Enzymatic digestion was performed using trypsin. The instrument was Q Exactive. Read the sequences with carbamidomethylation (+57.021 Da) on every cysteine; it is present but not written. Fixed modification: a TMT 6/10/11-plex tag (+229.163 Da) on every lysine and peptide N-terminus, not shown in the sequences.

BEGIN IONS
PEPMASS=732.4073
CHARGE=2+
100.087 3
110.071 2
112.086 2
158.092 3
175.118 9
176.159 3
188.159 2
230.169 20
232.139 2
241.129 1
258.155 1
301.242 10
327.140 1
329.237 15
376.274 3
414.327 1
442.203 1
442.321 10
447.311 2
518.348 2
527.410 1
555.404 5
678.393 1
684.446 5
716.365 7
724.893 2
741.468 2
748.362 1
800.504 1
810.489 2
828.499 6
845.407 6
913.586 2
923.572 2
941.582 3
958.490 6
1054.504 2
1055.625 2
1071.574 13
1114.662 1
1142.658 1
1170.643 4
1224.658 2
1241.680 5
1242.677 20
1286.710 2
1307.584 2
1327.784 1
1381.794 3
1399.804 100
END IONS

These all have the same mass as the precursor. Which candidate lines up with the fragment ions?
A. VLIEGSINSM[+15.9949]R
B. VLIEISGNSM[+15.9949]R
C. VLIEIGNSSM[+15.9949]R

A, peptide VLIEGSINSM[+15.9949]R. Ion matches (b and y): 10 for A, 8 for B and 7 for C.

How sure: 99%
Fragment assignments:
112.086  imm(R-17)
158.092  y1-17
175.118  y1
230.169  whole tag
258.155  y2-64
301.242  a1
329.237  b1
414.327  a2
442.321  b2
527.410  a3
555.404  b3
684.446  b4
716.365  y7-64
741.468  b5
800.504  a6
810.489  b6-18
828.499  b6
845.407  y8-64
913.586  a7
923.572  b7-18
941.582  b7
958.490  y9-64
1055.625  b8
1071.574  y10-64
1114.662  a9
1142.658  b9